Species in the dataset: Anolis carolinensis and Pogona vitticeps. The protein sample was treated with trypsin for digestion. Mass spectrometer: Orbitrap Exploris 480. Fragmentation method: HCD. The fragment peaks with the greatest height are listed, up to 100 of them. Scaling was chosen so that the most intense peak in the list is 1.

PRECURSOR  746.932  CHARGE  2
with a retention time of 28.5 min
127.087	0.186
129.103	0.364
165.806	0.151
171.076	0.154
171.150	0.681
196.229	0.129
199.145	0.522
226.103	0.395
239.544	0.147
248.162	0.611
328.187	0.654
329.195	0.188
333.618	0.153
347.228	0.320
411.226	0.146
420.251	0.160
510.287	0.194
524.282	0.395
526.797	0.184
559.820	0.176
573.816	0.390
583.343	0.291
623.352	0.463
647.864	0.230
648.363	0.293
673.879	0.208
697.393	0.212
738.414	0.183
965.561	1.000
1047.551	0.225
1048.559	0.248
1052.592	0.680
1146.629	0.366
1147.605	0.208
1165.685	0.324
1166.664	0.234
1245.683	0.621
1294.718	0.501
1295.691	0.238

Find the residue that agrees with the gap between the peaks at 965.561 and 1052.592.
The gap is 87.031, which matches serine (S), residue mass 87.032.

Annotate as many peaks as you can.
- y2, 248.162
- y3, 347.228
- y8, 965.561
- y9, 1052.592
- y9^2+, 526.797
- y10, 1165.685
- y10^2+, 583.343
- y11, 1294.718
- y11^2+, 647.864
- y12^2+, 697.393
- b2, 199.145
- b3, 328.187
- b9, 1047.551
- b9^2+, 524.282
- b10, 1146.629
- b10^2+, 573.816
- b11, 1245.683
- b11^2+, 623.352
- b12^2+, 673.879
- y1-H2O, 129.103
- b5-H2O, 510.287
- a2, 171.150
- precursor-NH3^2+, 738.414
- y11^2+ isotope, 648.363
- b9 isotope, 1048.559

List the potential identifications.
VVELSPERHVVTK (0.99)

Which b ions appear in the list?
b2, b3, b9, b10, b11 and b12.

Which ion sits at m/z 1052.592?
That's y9 at m/z 1052.592, in other words the last 9 residues (SPERHVVTK), charge 1+.

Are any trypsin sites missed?
Yes, 1: after R8.

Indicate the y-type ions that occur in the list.
y2, y3, y8, y9, y10, y11 and y12.